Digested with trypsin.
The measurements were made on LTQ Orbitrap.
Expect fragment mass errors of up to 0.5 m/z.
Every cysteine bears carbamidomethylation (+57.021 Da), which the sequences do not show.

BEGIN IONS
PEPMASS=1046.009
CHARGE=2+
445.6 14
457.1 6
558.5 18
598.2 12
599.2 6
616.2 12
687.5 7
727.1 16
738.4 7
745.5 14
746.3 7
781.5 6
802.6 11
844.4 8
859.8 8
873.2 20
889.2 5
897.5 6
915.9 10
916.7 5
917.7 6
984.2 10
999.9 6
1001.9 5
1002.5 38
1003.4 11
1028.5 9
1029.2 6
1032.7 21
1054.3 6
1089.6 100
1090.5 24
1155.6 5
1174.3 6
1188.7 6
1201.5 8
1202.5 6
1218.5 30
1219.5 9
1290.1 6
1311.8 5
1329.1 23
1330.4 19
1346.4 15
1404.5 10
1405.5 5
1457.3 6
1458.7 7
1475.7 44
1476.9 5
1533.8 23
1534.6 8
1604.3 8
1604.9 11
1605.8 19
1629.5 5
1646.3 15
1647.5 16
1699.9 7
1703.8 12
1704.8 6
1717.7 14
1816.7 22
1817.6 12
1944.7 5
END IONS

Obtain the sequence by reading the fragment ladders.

The neutral mass of the precursor (m/z 1046.009, 2+) is 2090.003 Da.

With water plus a proton (19.018) as the starting point, the y ladder from the C-terminus reads:
y? 445.6: +426.6 = an open gap
y? 558.5: +112.9 = L/I
y? 687.5: +129.0 = E
y? 802.6: +115.1 = D
y? 917.7: +115.1 = D
y? 1032.7: +115.0 = D
y? 1089.6: +56.9 = G
y? 1218.5: +128.9 = E
y? 1346.4: +127.9 = K/Q
y? 1475.7: +129.3 = E
y? 1604.9: +129.2 = E
y? 1717.7: +112.8 = L/I
Step from the final y ion to the whole peptide (MH+): 373.3 = an open gap

b ions: N-terminus first, starting mass one proton (1.007):
b? 616.2: +615.2 = an open gap
b? 745.5: +129.3 = E
b? 873.2: +127.7 = K/Q
b? 1002.5: +129.3 = E
b? 1404.5: +402.0 = an open gap
b? 1533.8: +129.3 = E
b? 1703.8: +170.0 = a gap that could be A + V, or G + L/I
b? 1816.7: +112.9 = L/I
b? 1944.7: +128.0 = K/Q
Subtracting water and the last b ion from MH+: 128.3 = K/Q

The complement of y 445.6 lies 57.4 from b 1703.8: G

These steps get as far as <373.3>LEE(K/Q)EGDDDELGL(K/Q)(K/Q), leaving the gaps open. L = Leu or Ile.

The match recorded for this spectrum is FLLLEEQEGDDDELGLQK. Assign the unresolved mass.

373.3 Da is FLL, whose residues add up to 373.237.
The peptide's calculated mass is 2090.006 Da.

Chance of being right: 99%
Interpreted peaks:
mz,ion
445.6,y4
558.5,y5
598.2,b5-H2O
599.2,b5-H2O isotope
616.2,b5
687.5,y6
738.4,y13²⁺
745.5,b6
746.3,b6 isotope
802.6,y7
859.8,y15²⁺
873.2,b7
915.9,y16²⁺
917.7,y8
1002.5,b8
1003.4,b8 isotope
1032.7,y9
1089.6,y10
1090.5,y10 isotope
1201.5,y11-NH3
1202.5,y11-NH3 isotope
1218.5,y11
1219.5,y11 isotope
1346.4,y12
1404.5,b12
1405.5,b12 isotope
1458.7,y13-NH3
1475.7,y13
1533.8,b13
1534.6,b13 isotope
1604.9,y14
1699.9,y15-H2O
1703.8,b15
1704.8,b15 isotope
1717.7,y15
1816.7,b16
1817.6,b16 isotope
1944.7,b17